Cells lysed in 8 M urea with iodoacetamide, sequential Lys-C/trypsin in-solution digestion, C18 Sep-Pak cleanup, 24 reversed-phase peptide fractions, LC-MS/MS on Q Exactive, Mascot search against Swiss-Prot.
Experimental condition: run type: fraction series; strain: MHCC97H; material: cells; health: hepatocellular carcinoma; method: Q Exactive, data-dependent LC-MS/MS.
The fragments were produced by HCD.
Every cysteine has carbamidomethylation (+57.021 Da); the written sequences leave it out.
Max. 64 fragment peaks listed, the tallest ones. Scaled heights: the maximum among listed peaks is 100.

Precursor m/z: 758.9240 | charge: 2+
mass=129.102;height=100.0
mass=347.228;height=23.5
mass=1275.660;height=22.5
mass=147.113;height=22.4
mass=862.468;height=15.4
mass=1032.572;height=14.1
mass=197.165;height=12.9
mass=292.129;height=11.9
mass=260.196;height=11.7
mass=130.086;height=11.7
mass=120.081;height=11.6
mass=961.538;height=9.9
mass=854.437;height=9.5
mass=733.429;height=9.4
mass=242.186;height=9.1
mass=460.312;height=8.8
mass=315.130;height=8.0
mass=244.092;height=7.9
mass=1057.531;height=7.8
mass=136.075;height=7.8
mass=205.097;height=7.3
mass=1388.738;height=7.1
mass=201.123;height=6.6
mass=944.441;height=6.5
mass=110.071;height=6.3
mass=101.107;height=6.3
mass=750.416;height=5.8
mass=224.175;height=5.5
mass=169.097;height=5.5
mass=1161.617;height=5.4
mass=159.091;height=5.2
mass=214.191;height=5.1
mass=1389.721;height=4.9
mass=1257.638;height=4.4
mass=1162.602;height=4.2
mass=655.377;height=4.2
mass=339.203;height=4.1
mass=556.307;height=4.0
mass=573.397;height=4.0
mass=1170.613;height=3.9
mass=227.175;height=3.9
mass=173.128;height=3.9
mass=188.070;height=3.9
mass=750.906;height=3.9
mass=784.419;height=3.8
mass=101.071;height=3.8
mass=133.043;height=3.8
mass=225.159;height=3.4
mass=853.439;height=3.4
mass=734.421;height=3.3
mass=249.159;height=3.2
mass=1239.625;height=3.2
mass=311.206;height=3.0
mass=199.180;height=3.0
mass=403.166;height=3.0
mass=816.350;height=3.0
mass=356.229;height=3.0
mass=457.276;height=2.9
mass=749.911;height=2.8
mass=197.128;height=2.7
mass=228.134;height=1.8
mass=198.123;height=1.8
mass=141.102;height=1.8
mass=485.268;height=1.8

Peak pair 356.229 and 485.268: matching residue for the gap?
A difference of 129.039 is observed; it matches glutamate (E), residue mass 129.043.

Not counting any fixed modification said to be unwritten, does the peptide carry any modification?
No modifications to list.

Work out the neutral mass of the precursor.
It is 1515.833 Da, since (m/z − 1.00728) × 2 gives that value.

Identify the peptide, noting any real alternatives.
KINEAVECLLSLK
Confidence: confident, 99%

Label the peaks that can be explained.
a1	101.107
y1-18	129.102
y1-17	130.086
imm. C(cam)	133.043
y1	147.113
internal LS-28	173.128
internal LL-28	199.180
internal LS	201.123
a2	214.191
b2-18	224.175
b2-17	225.159
internal LL	227.175
internal IN	228.134
b2	242.186
internal NE	244.092
y2	260.196
internal NEA	315.130
b3-17	339.203
y3	347.228
b3	356.229
internal ECL	403.166
a4	457.276
y4	460.312
b4	485.268
b5	556.307
y5	573.397
b6	655.377
y6	733.429
prec-18^2	749.911
prec-17^2	750.416
b7	784.419
y7	862.468
b8	944.441
y8	961.538
y9	1032.572
b9	1057.531
y10	1161.617
b10	1170.613
b11	1257.638
y11	1275.660
y12	1388.738